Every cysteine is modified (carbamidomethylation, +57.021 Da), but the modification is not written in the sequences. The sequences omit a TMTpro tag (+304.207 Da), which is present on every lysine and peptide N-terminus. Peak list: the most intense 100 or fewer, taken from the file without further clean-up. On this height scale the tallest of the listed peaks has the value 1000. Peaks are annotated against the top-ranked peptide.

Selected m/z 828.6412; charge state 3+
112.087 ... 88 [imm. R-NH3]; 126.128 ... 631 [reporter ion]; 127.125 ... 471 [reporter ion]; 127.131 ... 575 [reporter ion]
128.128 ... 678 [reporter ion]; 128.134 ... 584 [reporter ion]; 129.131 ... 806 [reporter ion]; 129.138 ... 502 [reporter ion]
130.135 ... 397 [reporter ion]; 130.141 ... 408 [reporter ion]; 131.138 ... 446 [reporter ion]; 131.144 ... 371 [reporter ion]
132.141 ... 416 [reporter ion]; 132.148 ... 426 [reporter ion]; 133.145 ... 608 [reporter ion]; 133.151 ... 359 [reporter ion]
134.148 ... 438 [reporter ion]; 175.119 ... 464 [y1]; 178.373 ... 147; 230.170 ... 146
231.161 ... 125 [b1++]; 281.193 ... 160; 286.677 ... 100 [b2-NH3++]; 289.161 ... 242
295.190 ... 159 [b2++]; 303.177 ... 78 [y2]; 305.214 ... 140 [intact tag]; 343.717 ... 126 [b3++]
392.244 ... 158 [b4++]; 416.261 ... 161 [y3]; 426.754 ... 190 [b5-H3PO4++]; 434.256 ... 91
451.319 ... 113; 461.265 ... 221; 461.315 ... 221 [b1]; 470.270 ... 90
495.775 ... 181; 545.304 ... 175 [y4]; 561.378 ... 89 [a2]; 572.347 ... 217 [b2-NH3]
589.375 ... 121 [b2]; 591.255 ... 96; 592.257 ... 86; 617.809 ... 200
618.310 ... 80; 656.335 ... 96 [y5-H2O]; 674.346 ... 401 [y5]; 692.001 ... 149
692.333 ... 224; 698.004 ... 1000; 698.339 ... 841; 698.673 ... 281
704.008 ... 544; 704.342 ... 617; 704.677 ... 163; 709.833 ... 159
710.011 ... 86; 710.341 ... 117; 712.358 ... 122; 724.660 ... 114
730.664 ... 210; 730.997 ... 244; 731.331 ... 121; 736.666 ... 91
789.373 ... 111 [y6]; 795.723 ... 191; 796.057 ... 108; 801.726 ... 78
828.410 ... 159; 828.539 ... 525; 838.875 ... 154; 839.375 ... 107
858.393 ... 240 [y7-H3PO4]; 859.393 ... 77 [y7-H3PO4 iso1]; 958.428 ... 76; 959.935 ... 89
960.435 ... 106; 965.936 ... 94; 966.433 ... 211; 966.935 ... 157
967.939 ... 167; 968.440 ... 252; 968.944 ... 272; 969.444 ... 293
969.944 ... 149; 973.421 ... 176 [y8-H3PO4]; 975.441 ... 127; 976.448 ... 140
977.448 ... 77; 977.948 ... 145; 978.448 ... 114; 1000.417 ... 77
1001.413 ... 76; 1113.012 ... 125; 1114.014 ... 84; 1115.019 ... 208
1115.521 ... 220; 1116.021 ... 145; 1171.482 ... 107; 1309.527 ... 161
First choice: RQPPS[Phospho]S[Phospho]S[Phospho]EDS[Phospho]DEELQR (80%)
Precursor neutral mass: 2482.902 Da

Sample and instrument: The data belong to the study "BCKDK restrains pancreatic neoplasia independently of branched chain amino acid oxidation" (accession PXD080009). The biological source of the sample is Mus musculus. Recorded for this sample: material: pancreas tissue; extract: phosphopeptide enrichment (Fe-NTA). Digestion was done with trypsin. Instrument: Orbitrap Fusion Lumos, HCD.